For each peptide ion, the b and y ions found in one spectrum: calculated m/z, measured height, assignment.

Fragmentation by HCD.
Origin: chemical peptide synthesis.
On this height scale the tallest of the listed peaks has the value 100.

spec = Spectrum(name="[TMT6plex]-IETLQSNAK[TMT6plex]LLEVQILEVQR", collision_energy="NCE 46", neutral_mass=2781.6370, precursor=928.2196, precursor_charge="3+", x=[175.1190, 303.1775, 343.2543, 402.2459, 472.2969, 531.2885, 573.3445, 644.3726, 686.4286, 722.4322, 757.4567, 778.9742, 814.4872, 835.5163, 885.5153, 900.0376, 901.5192, 949.5718, 984.5837, 1015.5621, 1086.5992, 1113.6262, 1226.7103, 1339.7944], y=[100, 18, 76, 46, 98, 19, 88, 19, 45, 41, 15, 24, 33, 16, 15, 27, 15, 11, 27, 10, 14, 13, 15, 6], label=["y1", "y2", "b1", "y3", "b2", "y4", "b3", "y5", "b4", "b9(2+)", "y6", "b10(2+)", "b5", "b11(2+)", "y7", "b12(2+)", "b6", "b13(2+)", "y8", "b7", "b8", "y9", "y10", "y11"])

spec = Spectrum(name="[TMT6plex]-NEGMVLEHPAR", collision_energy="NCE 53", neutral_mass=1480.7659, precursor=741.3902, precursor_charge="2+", x=[175.1190, 246.1561, 343.2088, 344.2131, 473.2557, 480.2677, 530.2772, 661.3177, 760.3861, 873.4702], y=[91, 7, 42, 49, 41, 22, 100, 100, 37, 8], label=["y1", "y2", "y3", "b1", "b2", "y4", "b3", "b4", "b5", "b6"])

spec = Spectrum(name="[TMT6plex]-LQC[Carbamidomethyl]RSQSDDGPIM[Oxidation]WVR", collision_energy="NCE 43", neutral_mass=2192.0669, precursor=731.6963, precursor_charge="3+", x=[175.1190, 274.1874, 343.2543, 394.2260, 437.7419, 460.2667, 471.3128, 501.7712, 545.2872, 602.8007, 607.3021, 631.3435, 660.3142, 688.8250, 720.3862, 737.3513, 787.4446, 793.8934, 817.4389, 874.4604, 1204.5942, 1319.6211, 1376.6426], y=[100, 19, 45, 18, 4, 23, 52, 6, 6, 44, 2, 13, 86, 69, 1, 22, 1, 15, 1, 4, 2, 4, 3], label=["y1", "y2", "b1", "b4(2+)", "b5(2+)", "y3", "b2", "b6(2+)", "b7(2+)", "b8(2+)", "y4", "b3", "b9(2+)", "b10(2+)", "y5", "b11(2+)", "b4", "b12(2+)", "y6", "y7", "b8", "b9", "b10"])

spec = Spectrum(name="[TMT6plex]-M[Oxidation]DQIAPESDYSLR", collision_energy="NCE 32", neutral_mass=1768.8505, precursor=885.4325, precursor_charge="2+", x=[175.1190, 288.2030, 375.2350, 377.2056, 492.2325, 538.2984, 620.2911, 653.3253, 733.3752, 804.4123, 869.4000, 966.4527, 1030.5077, 1037.4899, 1150.5739, 1232.5667, 1278.6324, 1393.6594, 1395.6300, 1482.6620, 1595.7461], y=[34, 5, 7, 9, 19, 100, 12, 4, 14, 26, 3, 47, 4, 35, 14, 9, 28, 14, 3, 1, 1], label=["y1", "y2", "y3", "b1", "b2", "y4", "b3", "y5", "b4", "b5", "y7", "y8", "b7", "y9", "y10", "b9", "y11", "y12", "b10", "b11", "b12"])

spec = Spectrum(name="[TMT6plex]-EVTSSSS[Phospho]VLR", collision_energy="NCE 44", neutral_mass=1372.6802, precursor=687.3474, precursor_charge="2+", x=[175.1190, 288.2030, 359.2128, 387.2714, 458.2812, 559.3289, 646.3609, 733.3929], y=[100, 9, 58, 9, 23, 20, 19, 18], label=["y1", "y2", "b1", "y3", "b2", "b3", "b4", "b5"])

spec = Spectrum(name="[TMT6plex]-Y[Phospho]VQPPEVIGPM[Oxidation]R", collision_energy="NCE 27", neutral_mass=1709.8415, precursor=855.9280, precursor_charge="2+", x=[175.1190, 419.2071, 473.1999, 476.2286, 572.2683, 589.3126, 688.3810, 700.3268, 797.3796, 914.4764, 1011.5292, 1023.4750, 1139.5878, 1235.6274, 1238.6561, 1292.6489, 1536.7371], y=[11, 8, 21, 29, 23, 6, 13, 100, 6, 10, 54, 13, 11, 23, 9, 6, 4], label=["y1", "y3", "b1", "y4", "b2", "y5", "y6", "b3", "b4", "y8", "y9", "b6", "y10", "b8", "y11", "b9", "b11"])

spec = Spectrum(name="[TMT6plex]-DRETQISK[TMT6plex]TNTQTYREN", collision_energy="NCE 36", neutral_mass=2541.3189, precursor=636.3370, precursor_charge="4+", x=[315.6741, 345.1971, 366.1979, 430.2272, 472.9452, 486.7692, 506.6278, 544.6421, 578.3246, 581.2678, 621.0109, 654.6934, 682.3155, 709.0479, 733.3836, 742.3887, 785.9048, 810.3741, 842.4468, 911.4218], y=[20, 20, 20, 40, 20, 20, 20, 80, 40, 40, 80, 100, 60, 40, 20, 20, 80, 40, 80, 20], label=["b3(2+)", "b1", "b4(2+)", "b5(2+)", "b8(3+)", "b6(2+)", "b9(3+)", "b10(3+)", "b11(3+)", "y4", "b12(3+)", "b13(3+)", "y5", "b14(3+)", "y16(3+)", "y10(2+)", "y11(2+)", "y6", "y12(2+)", "y7"])

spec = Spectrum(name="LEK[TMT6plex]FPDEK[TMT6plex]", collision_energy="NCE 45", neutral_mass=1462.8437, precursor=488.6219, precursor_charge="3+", x=[243.1339, 300.6996, 359.2027, 376.2757, 505.3183, 600.3918, 611.3658, 620.3453, 717.3980, 747.4603, 864.4664], y=[23, 4, 10, 86, 100, 51, 2, 77, 59, 2, 3], label=["b2", "b3(2+)", "y4(2+)", "y1", "y2", "b3", "y6(2+)", "y3", "y4", "b4", "y5"])